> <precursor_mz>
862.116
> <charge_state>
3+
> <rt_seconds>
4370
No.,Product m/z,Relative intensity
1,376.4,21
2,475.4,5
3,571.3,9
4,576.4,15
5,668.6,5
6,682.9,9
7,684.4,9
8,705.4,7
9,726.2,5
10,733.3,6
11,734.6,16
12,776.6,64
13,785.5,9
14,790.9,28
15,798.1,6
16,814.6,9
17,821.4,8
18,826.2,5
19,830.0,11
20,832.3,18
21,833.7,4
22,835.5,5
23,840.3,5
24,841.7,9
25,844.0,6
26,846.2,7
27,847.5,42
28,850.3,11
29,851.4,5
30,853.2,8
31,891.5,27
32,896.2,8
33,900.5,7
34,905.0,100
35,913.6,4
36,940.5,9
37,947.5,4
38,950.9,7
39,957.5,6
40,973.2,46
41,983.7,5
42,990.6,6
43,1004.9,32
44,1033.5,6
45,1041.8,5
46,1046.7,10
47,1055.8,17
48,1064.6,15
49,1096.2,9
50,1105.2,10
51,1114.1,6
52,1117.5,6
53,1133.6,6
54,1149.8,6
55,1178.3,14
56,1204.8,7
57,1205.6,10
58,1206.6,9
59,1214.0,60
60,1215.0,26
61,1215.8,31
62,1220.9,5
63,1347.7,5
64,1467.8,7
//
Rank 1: no confident match

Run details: Sample species: Mus musculus. Experimental condition: material: liver; strain: Collaborative Cross inbred strains (mixed); mixed: 10 Collaborative Cross mice of both sexes plus pooled reference channel. Proteins were cut into peptides with trypsin. Peptides were fragmented with CID and the spectra were recorded on Orbitrap Fusion Lumos. Fragments were measured at unit resolution, so match them within 0.5 m/z.